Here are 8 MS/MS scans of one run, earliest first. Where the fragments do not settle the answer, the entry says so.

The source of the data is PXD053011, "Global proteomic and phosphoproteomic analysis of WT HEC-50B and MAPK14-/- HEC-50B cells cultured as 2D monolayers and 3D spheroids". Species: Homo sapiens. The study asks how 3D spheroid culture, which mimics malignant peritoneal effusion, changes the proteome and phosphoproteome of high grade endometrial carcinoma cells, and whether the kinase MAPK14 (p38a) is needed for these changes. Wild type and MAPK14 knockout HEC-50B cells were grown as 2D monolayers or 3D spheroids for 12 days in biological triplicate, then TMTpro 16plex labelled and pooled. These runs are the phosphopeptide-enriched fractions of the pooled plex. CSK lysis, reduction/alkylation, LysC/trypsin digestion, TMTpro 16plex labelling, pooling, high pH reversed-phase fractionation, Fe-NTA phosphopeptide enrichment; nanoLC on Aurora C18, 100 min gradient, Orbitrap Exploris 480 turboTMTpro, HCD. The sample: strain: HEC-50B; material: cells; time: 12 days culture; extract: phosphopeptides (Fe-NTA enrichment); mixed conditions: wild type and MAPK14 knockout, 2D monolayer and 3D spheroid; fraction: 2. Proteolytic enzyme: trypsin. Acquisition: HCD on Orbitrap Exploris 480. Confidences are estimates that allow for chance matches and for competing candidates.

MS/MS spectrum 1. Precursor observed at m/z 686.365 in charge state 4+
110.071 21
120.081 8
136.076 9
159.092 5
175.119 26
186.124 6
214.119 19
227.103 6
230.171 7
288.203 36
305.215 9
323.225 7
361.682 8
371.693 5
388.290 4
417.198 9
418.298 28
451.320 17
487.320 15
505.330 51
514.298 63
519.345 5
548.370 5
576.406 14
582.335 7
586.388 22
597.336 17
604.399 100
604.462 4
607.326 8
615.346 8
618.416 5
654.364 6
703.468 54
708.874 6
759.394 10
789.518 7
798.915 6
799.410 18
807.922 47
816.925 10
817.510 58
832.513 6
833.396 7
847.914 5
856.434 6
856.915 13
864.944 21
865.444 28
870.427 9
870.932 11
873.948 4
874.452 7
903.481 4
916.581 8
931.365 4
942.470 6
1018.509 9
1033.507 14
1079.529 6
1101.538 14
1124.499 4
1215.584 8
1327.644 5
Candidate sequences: {"[TMTpro]-ISVVNVNPTNIRPHSDT[Phospho]PEIR": "toss-up", "[TMTpro]-ISVVNVNPTNIRPHS[Phospho]DTPEIR": "toss-up"}
The site of the modification is ambiguous.
Ion assignments for the leading candidate:
| m/z | ion |
|---|---|
| 175.119 | y1 |
| 288.203 | y2 |
| 514.298 | y4 |
| 856.915 | y14^2+ |
| 418.298 | b1 |
| 505.330 | b2 |
| 604.399 | b3 |
| 703.468 | b4 |
| 817.510 | b5 |
| 916.581 | b6 |
| 597.336 | y5-98 |
| 1033.507 | y9-98 |
| 708.874 | y12-98^2+ |
| 759.394 | y13-98^2+ |
| 807.922 | y14-98^2+ |
| 864.944 | y15-98^2+ |
| 487.320 | b2-18 |
| 586.388 | b3-18 |
| 576.406 | a3 |
| 789.518 | a5 |
| 186.124 | VN-28 internal |
| 214.119 | VN internal |
| 227.103 | PE internal |
| 582.335 | PTNIR internal |
| 110.071 | Imm-H |
| 305.215 | whole tag |
| 865.444 | y15-98^2+ iso1 |

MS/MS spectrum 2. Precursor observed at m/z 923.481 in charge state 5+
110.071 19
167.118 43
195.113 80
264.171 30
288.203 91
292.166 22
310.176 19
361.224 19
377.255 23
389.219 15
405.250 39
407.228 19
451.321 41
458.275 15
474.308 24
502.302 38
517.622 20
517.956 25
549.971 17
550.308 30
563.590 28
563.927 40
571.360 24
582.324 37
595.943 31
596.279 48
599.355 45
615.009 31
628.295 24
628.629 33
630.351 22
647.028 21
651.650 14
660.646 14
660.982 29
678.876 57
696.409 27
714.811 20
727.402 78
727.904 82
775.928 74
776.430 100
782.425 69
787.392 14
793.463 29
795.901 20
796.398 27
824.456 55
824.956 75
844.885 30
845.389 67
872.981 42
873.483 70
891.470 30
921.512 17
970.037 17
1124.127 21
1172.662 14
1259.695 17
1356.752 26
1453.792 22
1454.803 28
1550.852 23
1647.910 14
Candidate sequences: {"[TMTpro]-DRHS[Phospho]PPGC[Carbamidomethyl]HLFPPPPPPPPPLPPPPPPPPPDK[TMTpro]DDIR": "very likely"}
Ion assignments:
| m/z | ion |
|---|---|
| 288.203 | y2 |
| 1259.695 | y8 |
| 630.351 | y8^2+ |
| 1356.752 | y9 |
| 678.876 | y9^2+ |
| 1453.792 | y10 |
| 727.402 | y10^2+ |
| 1550.852 | y11 |
| 775.928 | y11^2+ |
| 517.622 | y11^3+ |
| 1647.910 | y12 |
| 824.456 | y12^2+ |
| 549.971 | y12^3+ |
| 872.981 | y13^2+ |
| 582.324 | y13^3+ |
| 921.512 | y14^2+ |
| 970.037 | y15^2+ |
| 647.028 | y15^3+ |
| 714.811 | b9^2+ |
| 844.885 | b11^2+ |
| 563.590 | b11^3+ |
| 595.943 | b12^3+ |
| 628.295 | b13^3+ |
| 660.646 | b14^3+ |
| 1454.803 | y25-17^2+ |
| 782.425 | b4-98 |
| 795.901 | b11-98^2+ |
| 167.118 | PP-28 internal |
| 195.113 | PP internal |
| 292.166 | PPP internal |
| 389.219 | PPPP internal |
| 405.250 | PPPL internal |
| 502.302 | PPPPL internal |
| 599.355 | PPPPPL internal |
| 110.071 | Imm-H |
| 517.956 | y11^3+ iso1 |
| 550.308 | y12^3+ iso1 |
| 563.927 | b11^3+ iso1 |
| 596.279 | b12^3+ iso1 |
| 628.629 | b13^3+ iso1 |
| 660.982 | b14^3+ iso1 |
| 727.904 | y10^2+ iso1 |
| 776.430 | y11^2+ iso1 |
| 796.398 | b11-98^2+ iso1 |
| 824.956 | y12^2+ iso1 |
| 873.483 | y13^2+ iso1 |

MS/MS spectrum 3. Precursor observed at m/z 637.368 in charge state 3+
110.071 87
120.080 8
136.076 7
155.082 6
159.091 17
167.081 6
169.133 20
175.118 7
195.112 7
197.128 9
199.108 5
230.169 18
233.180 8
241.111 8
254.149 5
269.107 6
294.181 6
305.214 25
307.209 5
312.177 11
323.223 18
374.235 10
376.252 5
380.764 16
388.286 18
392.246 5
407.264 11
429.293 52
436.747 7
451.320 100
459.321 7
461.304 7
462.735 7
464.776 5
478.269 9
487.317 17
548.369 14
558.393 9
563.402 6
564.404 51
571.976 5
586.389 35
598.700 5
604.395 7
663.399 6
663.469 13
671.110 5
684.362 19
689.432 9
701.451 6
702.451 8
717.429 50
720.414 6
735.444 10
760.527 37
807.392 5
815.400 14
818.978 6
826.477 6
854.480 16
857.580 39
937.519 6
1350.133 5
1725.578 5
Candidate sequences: {"[TMTpro]-S[Phospho]LVMHTPPVLK[TMTpro]": "near certain"}
Ion assignments:
| m/z | ion |
|---|---|
| 451.320 | y1 |
| 564.404 | y2 |
| 663.469 | y3 |
| 760.527 | y4 |
| 380.764 | y4^2+ |
| 857.580 | y5 |
| 429.293 | y5^2+ |
| 663.399 | y9^2+ |
| 684.362 | b3 |
| 815.400 | b4 |
| 487.317 | b2-98 |
| 586.389 | b3-98 |
| 717.429 | b4-98 |
| 854.480 | b5-98 |
| 478.269 | b6-98^2+ |
| 169.133 | PV-28 internal |
| 195.112 | PP internal |
| 197.128 | PV internal |
| 199.108 | TP internal |
| 241.111 | MH-28 internal |
| 269.107 | MH internal |
| 294.181 | PPV internal |
| 407.264 | PPVL internal |
| 110.071 | Imm-H |
| 305.214 | whole tag |

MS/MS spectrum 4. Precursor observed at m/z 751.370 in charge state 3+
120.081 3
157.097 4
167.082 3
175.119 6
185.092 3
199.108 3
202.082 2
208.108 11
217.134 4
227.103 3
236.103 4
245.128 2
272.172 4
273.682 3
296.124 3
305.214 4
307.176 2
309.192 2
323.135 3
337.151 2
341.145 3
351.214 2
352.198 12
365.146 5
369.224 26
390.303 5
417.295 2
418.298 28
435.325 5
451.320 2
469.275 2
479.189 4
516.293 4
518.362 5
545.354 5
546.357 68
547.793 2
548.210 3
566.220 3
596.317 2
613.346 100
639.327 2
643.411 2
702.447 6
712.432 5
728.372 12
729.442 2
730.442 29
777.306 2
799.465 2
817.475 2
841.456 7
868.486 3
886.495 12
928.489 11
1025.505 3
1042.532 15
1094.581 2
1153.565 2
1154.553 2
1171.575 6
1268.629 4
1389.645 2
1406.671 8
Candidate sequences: {"[TMTpro]-LQPSSS[Phospho]PENSLDPFPPR": "very likely"}
Ion assignments:
| m/z | ion |
|---|---|
| 175.119 | y1 |
| 272.172 | y2 |
| 369.224 | y3 |
| 516.293 | y4 |
| 613.346 | y5 |
| 307.176 | y5^2+ |
| 728.372 | y6 |
| 841.456 | y7 |
| 928.489 | y8 |
| 1042.532 | y9 |
| 1171.575 | y10 |
| 1268.629 | y11 |
| 418.298 | b1 |
| 546.357 | b2 |
| 643.411 | b3 |
| 730.442 | b4 |
| 817.475 | b5 |
| 351.214 | y3-18 |
| 352.198 | y3-17 |
| 596.317 | y5-17 |
| 1025.505 | y9-17 |
| 1153.565 | y10-18 |
| 1154.553 | y10-17 |
| 712.432 | b4-18 |
| 799.465 | b5-18 |
| 886.495 | b6-98 |
| 390.303 | a1 |
| 518.362 | a2 |
| 702.447 | a4 |
| 157.097 | PS-28 internal |
| 167.082 | PS-18 internal |
| 185.092 | PS internal |
| 199.108 | PE-28 internal |
| 202.082 | NS internal |
| 217.134 | PF-28 internal |
| 227.103 | PE internal |
| 245.128 | PF internal |
| 323.135 | PEN-18 internal |
| 341.145 | PEN internal |
| 120.081 | Imm-F |
| 305.214 | whole tag |

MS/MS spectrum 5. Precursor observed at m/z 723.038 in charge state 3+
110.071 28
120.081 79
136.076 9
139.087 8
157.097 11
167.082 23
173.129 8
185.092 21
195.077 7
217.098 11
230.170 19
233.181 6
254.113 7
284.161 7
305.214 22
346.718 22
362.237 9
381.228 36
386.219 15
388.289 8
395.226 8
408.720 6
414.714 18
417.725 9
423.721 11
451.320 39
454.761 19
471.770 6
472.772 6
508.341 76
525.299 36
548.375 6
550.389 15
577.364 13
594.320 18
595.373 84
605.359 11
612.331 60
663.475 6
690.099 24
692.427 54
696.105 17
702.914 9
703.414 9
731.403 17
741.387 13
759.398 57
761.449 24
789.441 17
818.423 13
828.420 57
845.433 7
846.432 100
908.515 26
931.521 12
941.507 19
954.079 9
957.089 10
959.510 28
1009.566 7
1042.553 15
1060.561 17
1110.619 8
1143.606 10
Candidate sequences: {"[TMTpro]-GYSFSLTTFS[Phospho]PSGK[TMTpro]": "near certain"}
Ion assignments:
| m/z | ion |
|---|---|
| 451.320 | y1 |
| 508.341 | y2 |
| 595.373 | y3 |
| 692.427 | y4 |
| 346.718 | y4^2+ |
| 362.237 | b1 |
| 525.299 | b2 |
| 612.331 | b3 |
| 759.398 | b4 |
| 846.432 | b5 |
| 959.510 | b6 |
| 1060.561 | b7 |
| 577.364 | y3-18 |
| 761.449 | y5-98 |
| 381.228 | y5-98^2+ |
| 908.515 | y6-98 |
| 454.761 | y6-98^2+ |
| 1009.566 | y7-98 |
| 1110.619 | y8-98 |
| 594.320 | b3-18 |
| 741.387 | b4-18 |
| 828.420 | b5-18 |
| 941.507 | b6-18 |
| 1042.553 | b7-18 |
| 1143.606 | b8-18 |
| 731.403 | a4 |
| 931.521 | a6 |
| 157.097 | PS-28 internal |
| 167.082 | PS-18 internal |
| 185.092 | PS internal |
| 120.081 | Imm-F |
| 136.076 | Imm-Y |
| 305.214 | whole tag |

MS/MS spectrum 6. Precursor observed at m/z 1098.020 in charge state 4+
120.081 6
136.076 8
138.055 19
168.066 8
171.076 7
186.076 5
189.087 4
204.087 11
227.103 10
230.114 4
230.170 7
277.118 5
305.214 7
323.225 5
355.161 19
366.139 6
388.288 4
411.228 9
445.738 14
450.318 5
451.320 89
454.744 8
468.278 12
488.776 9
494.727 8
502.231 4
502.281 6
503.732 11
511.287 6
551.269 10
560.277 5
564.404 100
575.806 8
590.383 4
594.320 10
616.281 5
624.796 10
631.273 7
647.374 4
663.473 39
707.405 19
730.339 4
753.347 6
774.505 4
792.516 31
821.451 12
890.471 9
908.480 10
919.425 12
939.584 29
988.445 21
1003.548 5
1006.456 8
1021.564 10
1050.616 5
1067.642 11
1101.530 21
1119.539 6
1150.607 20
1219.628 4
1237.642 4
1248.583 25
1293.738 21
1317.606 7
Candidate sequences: {"[TMTpro]-YGS[Phospho]LNSLESTSSSGIGSYSTQMSGTDNPEQFEVLK[TMTpro]": "very likely"}
Ion assignments:
| m/z | ion |
|---|---|
| 451.320 | y1 |
| 564.404 | y2 |
| 663.473 | y3 |
| 792.516 | y4 |
| 939.584 | y5 |
| 1067.642 | y6 |
| 1293.738 | y8 |
| 647.374 | y8^2+ |
| 468.278 | b1 |
| 919.425 | b5 |
| 1006.456 | b6 |
| 1119.539 | b7 |
| 1248.583 | b8 |
| 774.505 | y4-18 |
| 1050.616 | y6-17 |
| 594.320 | b3-98 |
| 707.405 | b4-98 |
| 821.451 | b5-98 |
| 908.480 | b6-98 |
| 988.445 | b6-18 |
| 1021.564 | b7-98 |
| 1101.530 | b7-18 |
| 1150.607 | b8-98 |
| 1237.642 | b9-98 |
| 1317.606 | b9-18 |
| 171.076 | ST-18 internal |
| 189.087 | ST internal |
| 227.103 | PE internal |
| 230.114 | TQ internal |
| 277.118 | FE internal |
| 355.161 | PEQ internal |
| 502.231 | PEQF internal |
| 631.273 | PEQFE internal |
| 730.339 | PEQFEV internal |
| 120.081 | Imm-F |
| 136.076 | Imm-Y |
| 305.214 | whole tag |

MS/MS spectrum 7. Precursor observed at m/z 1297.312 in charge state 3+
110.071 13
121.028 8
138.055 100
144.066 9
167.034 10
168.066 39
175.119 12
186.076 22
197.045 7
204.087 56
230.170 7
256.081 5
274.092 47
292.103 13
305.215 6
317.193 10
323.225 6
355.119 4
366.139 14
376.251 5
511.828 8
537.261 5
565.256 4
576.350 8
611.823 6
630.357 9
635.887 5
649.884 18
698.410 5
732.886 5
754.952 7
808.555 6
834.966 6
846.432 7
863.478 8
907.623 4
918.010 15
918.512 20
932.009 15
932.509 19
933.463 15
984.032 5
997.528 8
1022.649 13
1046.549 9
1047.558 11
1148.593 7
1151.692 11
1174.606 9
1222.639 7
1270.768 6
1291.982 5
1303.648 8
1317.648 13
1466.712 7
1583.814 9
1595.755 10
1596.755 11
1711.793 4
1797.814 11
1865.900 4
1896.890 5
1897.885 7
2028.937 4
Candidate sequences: {"[TMTpro]-AK[TMTpro]VDEFPLC[Carbamidomethyl]GHMVSDEYEQLSSEALEAAR": "near certain"}
Ion assignments:
| m/z | ion |
|---|---|
| 175.119 | y1 |
| 317.193 | y3 |
| 630.357 | y6 |
| 846.432 | y8 |
| 933.463 | y9 |
| 1046.549 | y10 |
| 1174.606 | y11 |
| 1303.648 | y12 |
| 1466.712 | y13 |
| 1595.755 | y14 |
| 1797.814 | y16 |
| 1896.890 | y17 |
| 376.251 | b1 |
| 808.555 | b2 |
| 907.623 | b3 |
| 1022.649 | b4 |
| 511.828 | b4^2+ |
| 1151.692 | b5 |
| 576.350 | b5^2+ |
| 649.884 | b6^2+ |
| 698.410 | b7^2+ |
| 754.952 | b8^2+ |
| 834.966 | b9^2+ |
| 863.478 | b10^2+ |
| 932.009 | b11^2+ |
| 997.528 | b12^2+ |
| 355.119 | C[Carbamidomethyl]GH internal |
| 565.256 | PLC[Carbamidomethyl]GH internal |
| 110.071 | Imm-H |
| 305.215 | whole tag |
| 932.509 | b11^2+ iso1 |
| 1047.558 | y10 iso1 |
| 1596.755 | y14 iso1 |
| 1897.885 | y17 iso1 |

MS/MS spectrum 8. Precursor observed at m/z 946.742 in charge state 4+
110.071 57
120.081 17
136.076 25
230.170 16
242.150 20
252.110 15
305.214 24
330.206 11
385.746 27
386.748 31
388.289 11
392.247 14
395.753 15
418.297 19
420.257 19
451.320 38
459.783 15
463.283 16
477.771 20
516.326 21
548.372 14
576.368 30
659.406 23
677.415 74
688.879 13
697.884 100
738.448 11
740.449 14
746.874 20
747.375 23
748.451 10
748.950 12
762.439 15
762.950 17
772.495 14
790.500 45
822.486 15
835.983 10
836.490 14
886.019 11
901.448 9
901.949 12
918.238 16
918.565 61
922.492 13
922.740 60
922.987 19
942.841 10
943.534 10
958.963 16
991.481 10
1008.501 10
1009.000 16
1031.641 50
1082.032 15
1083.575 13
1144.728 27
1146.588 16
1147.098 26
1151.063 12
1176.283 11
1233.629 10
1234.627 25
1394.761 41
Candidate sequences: {"[TMTpro]-SALTIQLIQNHFVDEYDPTIEDS[Phospho]YRK[TMTpro]": "very likely"}
Ion assignments:
| m/z | ion |
|---|---|
| 451.320 | y1 |
| 385.746 | y3^2+ |
| 746.874 | y9^2+ |
| 392.247 | b1 |
| 463.283 | b2 |
| 576.368 | b3 |
| 677.415 | b4 |
| 790.500 | b5 |
| 918.565 | b6 |
| 1031.641 | b7 |
| 1144.728 | b8 |
| 835.983 | b12^2+ |
| 1146.588 | b17^2+ |
| 420.257 | y4-98^2+ |
| 477.771 | y5-98^2+ |
| 1083.575 | y6-98 |
| 1394.761 | y9-98 |
| 697.884 | y9-98^2+ |
| 901.448 | y12-98^2+ |
| 958.963 | y13-98^2+ |
| 1008.501 | y14-98^2+ |
| 1082.032 | y15-98^2+ |
| 659.406 | b4-18 |
| 772.495 | b5-18 |
| 548.372 | a3 |
| 242.150 | IQ internal |
| 252.110 | NH internal |
| 110.071 | Imm-H |
| 120.081 | Imm-F |
| 136.076 | Imm-Y |
| 305.214 | whole tag |
| 747.375 | y9^2+ iso1 |
| 836.490 | b12^2+ iso1 |
| 901.949 | y12-98^2+ iso1 |
| 1009.000 | y14-98^2+ iso1 |
| 1147.098 | b17^2+ iso1 |